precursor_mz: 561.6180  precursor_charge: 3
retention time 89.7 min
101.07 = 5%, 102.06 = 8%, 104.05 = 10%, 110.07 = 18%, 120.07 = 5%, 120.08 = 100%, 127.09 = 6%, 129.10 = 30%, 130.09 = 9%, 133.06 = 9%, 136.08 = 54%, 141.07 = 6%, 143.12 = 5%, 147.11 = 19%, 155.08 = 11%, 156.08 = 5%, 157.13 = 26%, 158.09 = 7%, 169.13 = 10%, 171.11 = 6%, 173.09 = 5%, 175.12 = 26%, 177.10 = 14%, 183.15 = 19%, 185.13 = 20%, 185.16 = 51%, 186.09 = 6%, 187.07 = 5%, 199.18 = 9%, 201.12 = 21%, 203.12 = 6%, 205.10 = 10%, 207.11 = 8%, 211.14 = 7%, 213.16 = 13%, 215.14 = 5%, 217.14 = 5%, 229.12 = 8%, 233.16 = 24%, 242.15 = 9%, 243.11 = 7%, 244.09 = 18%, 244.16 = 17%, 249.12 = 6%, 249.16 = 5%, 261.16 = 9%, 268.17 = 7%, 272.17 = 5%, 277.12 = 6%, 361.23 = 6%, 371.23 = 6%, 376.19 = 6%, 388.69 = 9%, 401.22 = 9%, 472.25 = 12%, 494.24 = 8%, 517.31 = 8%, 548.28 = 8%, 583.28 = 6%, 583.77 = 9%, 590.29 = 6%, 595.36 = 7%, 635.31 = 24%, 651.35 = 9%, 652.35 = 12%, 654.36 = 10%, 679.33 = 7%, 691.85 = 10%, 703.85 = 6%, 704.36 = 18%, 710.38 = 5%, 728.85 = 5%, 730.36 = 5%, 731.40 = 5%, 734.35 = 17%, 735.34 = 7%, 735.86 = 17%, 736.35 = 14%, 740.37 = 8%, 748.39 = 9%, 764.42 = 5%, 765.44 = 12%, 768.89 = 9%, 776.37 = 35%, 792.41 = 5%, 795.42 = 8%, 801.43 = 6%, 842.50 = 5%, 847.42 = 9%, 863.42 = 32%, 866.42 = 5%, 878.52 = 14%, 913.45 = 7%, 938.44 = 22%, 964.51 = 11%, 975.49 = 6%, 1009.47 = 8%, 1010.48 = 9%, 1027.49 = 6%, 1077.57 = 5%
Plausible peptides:
#1 LVMDM[Oxidation]IEKNEFGLK (0.45)
#2 LVM[Oxidation]DMIEKNEFGLK (0.40)
#3 something unlisted (0.15)
Too few site-determining ions to place the modification firmly.
Observed mass: 1681.832 Da
Fragment ions under the best match: 102.06 = immonium E; 104.05 = immonium M; 120.08 = immonium F; 129.10 = y1-H2O; 130.09 = y1-NH3; 147.11 = y1; 185.16 = a2; 213.16 = b2; 371.23 = int IEK; 703.85 = y12-CH4SO²⁺; 735.86 = y12²⁺; 768.89 = b13²⁺; 776.37 = y13-H2O²⁺; 964.51 = y8; 1077.57 = y9

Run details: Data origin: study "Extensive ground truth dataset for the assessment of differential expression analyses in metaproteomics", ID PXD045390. The peptides result from digestion with trypsin. How were the spectra acquired? On Orbitrap Exploris 480, using HCD.